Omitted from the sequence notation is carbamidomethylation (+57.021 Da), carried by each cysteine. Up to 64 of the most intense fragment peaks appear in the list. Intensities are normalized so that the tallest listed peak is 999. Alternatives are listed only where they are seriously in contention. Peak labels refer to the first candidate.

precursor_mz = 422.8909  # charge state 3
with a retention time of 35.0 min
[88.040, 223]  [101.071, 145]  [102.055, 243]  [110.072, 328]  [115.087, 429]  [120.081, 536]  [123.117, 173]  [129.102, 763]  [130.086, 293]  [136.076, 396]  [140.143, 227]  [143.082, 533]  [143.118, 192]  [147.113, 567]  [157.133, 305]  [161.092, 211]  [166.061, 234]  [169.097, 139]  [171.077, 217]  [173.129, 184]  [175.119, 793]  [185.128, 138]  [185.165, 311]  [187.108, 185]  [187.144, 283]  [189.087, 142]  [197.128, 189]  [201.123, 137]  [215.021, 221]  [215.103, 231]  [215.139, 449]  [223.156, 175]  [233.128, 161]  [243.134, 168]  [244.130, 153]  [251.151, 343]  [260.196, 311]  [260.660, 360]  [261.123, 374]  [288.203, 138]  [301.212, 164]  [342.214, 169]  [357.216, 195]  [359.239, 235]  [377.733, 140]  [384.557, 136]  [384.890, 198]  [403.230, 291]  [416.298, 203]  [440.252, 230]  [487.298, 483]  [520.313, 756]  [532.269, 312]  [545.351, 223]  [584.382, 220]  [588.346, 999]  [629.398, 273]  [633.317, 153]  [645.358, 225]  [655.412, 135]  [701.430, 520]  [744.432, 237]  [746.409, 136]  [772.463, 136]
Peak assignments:
y1+ +K	147.11
y2+ +L	260.20
y4+ +PY	520.31
y4++	260.66
b2+ +KD	244.13
b3+ +L	357.22
y1-H2O+	129.10
y1-NH3+	130.09
b4-H2O+	440.25
Imm-D	88.04
Imm-Y	136.08
Rank 1: KDLTSSDPYLK
How sure: almost certain
Mods: none
Calculated monoisotopic mass: 1265.6503 Da
Share of listed intensity explained: 23%
Cleavages seen: 5 of 10
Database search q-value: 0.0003
Source protein: Similar to copine VIII isoform 2 (Esi_0144_0057, D7FKI8)
Protein positions: 143-153
Taxon: Ectocarpus siliculosus
Measured neutral mass: 1265.651 Da

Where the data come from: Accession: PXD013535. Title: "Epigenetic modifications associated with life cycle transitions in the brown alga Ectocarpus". Origin (species): Ectocarpus siliculosus. Sample details: strain: Ec32; material: histones from isolated nuclei; extract: acid-extracted histones, SDS-PAGE gel band, protease digest. The digesting enzyme was trypsin. Instrument = Q Exactive HF-X; fragmentation = HCD.